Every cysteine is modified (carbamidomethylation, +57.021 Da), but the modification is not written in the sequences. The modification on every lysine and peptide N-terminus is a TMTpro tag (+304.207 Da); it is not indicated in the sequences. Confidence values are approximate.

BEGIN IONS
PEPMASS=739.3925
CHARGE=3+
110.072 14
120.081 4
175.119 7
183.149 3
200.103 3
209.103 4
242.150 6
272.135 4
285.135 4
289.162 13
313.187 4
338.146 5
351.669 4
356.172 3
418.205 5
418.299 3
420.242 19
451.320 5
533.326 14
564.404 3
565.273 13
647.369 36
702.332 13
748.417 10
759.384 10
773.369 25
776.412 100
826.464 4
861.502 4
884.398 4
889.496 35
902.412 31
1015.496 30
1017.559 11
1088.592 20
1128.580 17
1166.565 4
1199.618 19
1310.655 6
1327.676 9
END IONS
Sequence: DLNELQALIEAHFENR
Estimated probability: 0.99
Mods: only the fixed ones; Monoisotopic mass: 2215.1558 Da; Precursor error: -0.1 ppm; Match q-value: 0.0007; Protein match: Troponin T, cardiac muscle (TNNT2, P45379); Position in protein: 108-123; Protein's organism: Homo sapiens; Measured neutral mass: 2215.156 Da
Matched peaks: 175.119 y(1) +R, 289.162 y(2) +N, 418.205 y(3) +E, 565.273 y(4) +F, 702.332 y(5) +H, 351.669 y(5) 2+, 773.369 y(6) +A, 902.412 y(7) +E, 1015.496 y(8) +I, 1128.580 y(9) +L, 1199.618 y(10) +A, 1327.676 y(11) +Q, 420.242 b(1) +D, 533.326 b(2) +L, 647.369 b(3) +N, 776.412 b(4) +E, 889.496 b(5) +L, 1017.559 b(6) +Q, 1088.592 b(7) +A, 272.135 y(2)-NH3, 884.398 y(7)-H2O, 1310.655 y(11)-NH3, 759.384 b(4)-NH3, 748.417 a(4), 861.502 a(5), 200.103 internal-QA, 209.103 internal-AH, 242.150 internal-LQ, 285.135 internal-HF, 313.187 internal-LQA, 338.146 internal-EAH, 356.172 internal-AHF, 110.072 H immonium, 120.081 F immonium

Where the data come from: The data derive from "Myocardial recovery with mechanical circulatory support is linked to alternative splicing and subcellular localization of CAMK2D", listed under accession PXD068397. Source species: Homo sapiens. The proteins had been digested by trypsin. Mass spectrometer used: Q Exactive HF-X. Fragment m/z values are singly charged equivalents where a charge could be assigned, and as recorded otherwise.